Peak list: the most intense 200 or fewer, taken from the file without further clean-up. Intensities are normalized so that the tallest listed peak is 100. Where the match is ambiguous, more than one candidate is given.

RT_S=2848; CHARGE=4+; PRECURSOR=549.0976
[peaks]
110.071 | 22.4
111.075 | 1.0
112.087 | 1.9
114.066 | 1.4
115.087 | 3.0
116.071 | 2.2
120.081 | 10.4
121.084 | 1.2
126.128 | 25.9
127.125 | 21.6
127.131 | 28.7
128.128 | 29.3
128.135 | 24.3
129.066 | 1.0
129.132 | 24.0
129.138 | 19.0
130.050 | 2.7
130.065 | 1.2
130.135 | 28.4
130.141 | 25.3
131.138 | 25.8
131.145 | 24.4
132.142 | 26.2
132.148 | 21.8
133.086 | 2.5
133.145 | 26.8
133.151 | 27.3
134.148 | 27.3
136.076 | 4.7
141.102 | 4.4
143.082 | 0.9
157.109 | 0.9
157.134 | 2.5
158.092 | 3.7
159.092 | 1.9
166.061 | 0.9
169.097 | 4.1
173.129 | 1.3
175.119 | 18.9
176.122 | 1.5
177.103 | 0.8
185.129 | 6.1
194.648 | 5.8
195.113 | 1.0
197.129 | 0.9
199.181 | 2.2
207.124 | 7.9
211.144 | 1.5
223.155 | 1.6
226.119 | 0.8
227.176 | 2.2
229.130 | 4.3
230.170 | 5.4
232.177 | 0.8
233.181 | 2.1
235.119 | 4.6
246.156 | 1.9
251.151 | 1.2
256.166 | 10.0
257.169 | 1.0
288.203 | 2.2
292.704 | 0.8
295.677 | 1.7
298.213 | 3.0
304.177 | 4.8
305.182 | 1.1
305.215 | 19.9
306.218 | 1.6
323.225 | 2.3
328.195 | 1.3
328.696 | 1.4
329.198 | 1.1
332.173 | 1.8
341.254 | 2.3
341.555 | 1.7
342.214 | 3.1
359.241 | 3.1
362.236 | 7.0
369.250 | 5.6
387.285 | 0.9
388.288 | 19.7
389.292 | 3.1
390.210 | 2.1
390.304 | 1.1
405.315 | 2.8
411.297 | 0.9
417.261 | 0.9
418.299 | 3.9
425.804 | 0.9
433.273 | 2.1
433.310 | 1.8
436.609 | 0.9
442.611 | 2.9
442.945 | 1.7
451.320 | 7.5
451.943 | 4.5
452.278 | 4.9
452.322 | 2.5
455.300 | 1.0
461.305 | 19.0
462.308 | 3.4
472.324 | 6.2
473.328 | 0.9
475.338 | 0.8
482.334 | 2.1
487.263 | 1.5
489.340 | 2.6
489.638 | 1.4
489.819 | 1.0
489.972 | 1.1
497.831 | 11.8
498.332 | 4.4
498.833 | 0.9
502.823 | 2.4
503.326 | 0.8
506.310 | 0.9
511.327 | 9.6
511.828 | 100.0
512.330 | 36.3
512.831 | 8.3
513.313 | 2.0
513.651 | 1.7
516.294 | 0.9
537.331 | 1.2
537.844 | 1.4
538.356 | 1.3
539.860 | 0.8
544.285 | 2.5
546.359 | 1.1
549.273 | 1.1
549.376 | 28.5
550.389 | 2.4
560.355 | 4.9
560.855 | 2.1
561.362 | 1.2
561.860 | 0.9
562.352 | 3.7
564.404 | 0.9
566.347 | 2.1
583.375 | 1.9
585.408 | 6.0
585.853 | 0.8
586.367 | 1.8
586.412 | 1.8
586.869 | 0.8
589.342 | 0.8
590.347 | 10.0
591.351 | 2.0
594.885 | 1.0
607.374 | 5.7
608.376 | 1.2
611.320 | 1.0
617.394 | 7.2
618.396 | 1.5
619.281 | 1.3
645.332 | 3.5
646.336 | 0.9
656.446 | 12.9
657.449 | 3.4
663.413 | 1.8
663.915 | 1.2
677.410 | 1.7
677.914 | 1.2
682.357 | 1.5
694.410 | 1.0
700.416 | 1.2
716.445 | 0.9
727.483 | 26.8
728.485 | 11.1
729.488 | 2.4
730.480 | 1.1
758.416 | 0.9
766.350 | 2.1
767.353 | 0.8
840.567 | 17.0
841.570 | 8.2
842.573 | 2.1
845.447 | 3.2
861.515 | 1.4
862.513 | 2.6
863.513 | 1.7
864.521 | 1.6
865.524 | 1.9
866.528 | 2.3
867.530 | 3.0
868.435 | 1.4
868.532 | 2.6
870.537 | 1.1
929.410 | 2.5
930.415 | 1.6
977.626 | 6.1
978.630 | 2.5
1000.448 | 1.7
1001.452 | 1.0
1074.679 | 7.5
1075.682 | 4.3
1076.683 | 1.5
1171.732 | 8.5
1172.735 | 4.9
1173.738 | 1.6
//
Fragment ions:
511.828  b4 2+
512.330  b4 2+ iso1
128.128  reporter
127.131  reporter
130.135  reporter
134.148  reporter
133.151  reporter
727.483  y7
133.145  reporter
132.142  reporter
126.128  reporter
131.138  reporter
130.141  reporter
131.145  reporter
128.135  reporter
129.132  reporter
110.071  imm(H)
132.148  reporter
127.125  reporter
305.215  whole tag
129.138  reporter
461.305  b2
175.119  y1
840.567  y8
656.446  y6
728.485  y7 iso1
590.347  b3
256.166  int. LAA
1171.732  y11
512.831  b4 2+ iso2
841.570  y8 iso1
207.124  int. PH-CO
1074.679  y10
362.236  b1
472.324  y4
977.626  y9
185.129  int. LA
585.408  y5
369.250  int. LAAL
560.355  b5 2+
1172.735  y11 iso1
452.278  b7 3+ iso1
235.119  int. PH
451.943  b7 3+
1075.682  y10 iso1
229.130  y2-NH3
562.352  a3
158.092  y1-NH3
462.308  b2 iso1
657.449  y6 iso1
359.241  y3
342.214  y3-NH3
298.213  int. ALI
115.087  int. AA-CO
157.134  int. LA-CO
978.630  y9 iso1
502.823  b4-H2O 2+
729.488  y7 iso2
227.176  int. LI
199.181  int. LI-CO
842.573  y8 iso2
560.855  b5 2+ iso1
513.313  b9 3+
591.351  b3 iso1
112.087  imm(R-NH3)
246.156  y2
586.412  y5 iso1
433.310  a2
586.367  y11 2+
332.173  int. PPH
677.410  b7 2+
513.651  b9 3+ iso1
1173.738  y11 iso2
223.155  int. HL-CO
306.218  whole tag iso1
1076.683  y10 iso2
176.122  y1 iso1
537.844  y10 2+
489.638  b8 3+
561.362  b5 2+ iso2
251.151  int. HL
677.914  b7 2+ iso1
489.972  b8 3+ iso1
257.169  int. LAA iso1
111.075  imm(H) iso1
195.113  int. PP
455.300  y4-NH3
411.297  int. ALIL
561.860  b5 2+ iso3
157.109  y1-H2O
516.294  int. PPHLA
473.328  y4 iso1
143.082  int. AA
586.869  y11 2+ iso1
503.326  b4-H2O 2+ iso1
Candidate sequences: {"[TMTpro]-GVEK[TMTpro]PPHLAALILAR": "99%"}
Modifications: a TMTpro tag on the N-terminus and a TMTpro tag on K4; Elemental formula: C89[13C]14H175N23[15N]4O24; Theoretical neutral mass: 2192.3654 Da; Mass error: -1.9 ppm; Intensity explained: 77%; From protein: N-acylneuraminate cytidylyltransferase (CMAS, Q8NFW8); Residues: 38-52; Taxon: Homo sapiens; Observed mass: 2192.361 Da

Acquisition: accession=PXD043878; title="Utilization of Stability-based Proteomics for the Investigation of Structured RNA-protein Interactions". The biological source of the sample is Homo sapiens. Experimental condition: strain: LNCaP; material: nuclear lysate. For digestion, trypsin was used. Instrument: Orbitrap Exploris 480; fragmentation: HCD.